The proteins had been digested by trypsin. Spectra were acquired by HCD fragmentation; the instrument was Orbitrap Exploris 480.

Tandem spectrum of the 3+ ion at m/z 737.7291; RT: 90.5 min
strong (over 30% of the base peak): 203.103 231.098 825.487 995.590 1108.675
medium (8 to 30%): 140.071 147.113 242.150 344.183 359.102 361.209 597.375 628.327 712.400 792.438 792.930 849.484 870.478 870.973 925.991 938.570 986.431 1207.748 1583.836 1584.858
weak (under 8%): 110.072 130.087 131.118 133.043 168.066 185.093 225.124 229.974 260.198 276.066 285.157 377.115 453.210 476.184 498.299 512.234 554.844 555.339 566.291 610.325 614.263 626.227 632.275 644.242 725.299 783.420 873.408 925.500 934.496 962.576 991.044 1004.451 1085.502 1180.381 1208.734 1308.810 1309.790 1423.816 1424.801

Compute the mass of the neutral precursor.
With 1.00728 as the proton mass, (m/z − 1.00728) × 3 = 2210.165 Da.

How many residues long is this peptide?
20 residues long.

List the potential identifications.
TELQGVC[+57.0215]DTVLGLLDSHLIK
Estimated confidence: 99%

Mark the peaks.
- H immonium, 110.072
- y1-NH3, 130.087
- C(cam) immonium, 133.043
- y1, 147.113
- a2, 203.103
- b2, 231.098
- internal LQ, 242.150
- y2, 260.198
- internal C[+57.0215]D, 276.066
- internal QGV, 285.157
- b3, 344.183
- internal C[+57.0215]DT-H2O, 359.102
- internal C[+57.0215]DT, 377.115
- internal LDSH, 453.210
- internal VC[+57.0215]DT, 476.184
- y9²⁺, 498.299
- b5-NH3, 512.234
- y10²⁺, 554.844
- y5, 597.375
- b6-H2O, 610.325
- b6, 628.327
- y6, 712.400
- y14-H2O²⁺, 783.420
- y14²⁺, 792.438
- y7, 825.487
- y16²⁺, 870.478
- y16²⁺ isotope, 870.973
- y17-H2O²⁺, 925.500
- y17-NH3²⁺, 925.991
- y17²⁺, 934.496
- y8, 938.570
- b9-H2O, 986.431
- y18²⁺, 991.044
- y9, 995.590
- b9, 1004.451
- b10-H2O, 1085.502
- y10, 1108.675
- y11, 1207.748
- y12, 1308.810
- y13, 1423.816
- y14, 1583.836

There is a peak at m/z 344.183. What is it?
At m/z 344.183: b3, corresponding to the first 3 residues (TEL), charge 1+.

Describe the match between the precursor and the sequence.
With a calculated m/z of 737.7278, the error comes to +1.7 ppm.

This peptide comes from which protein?
14-3-3 protein sigma (SFN, P31947), residues 90 to 109.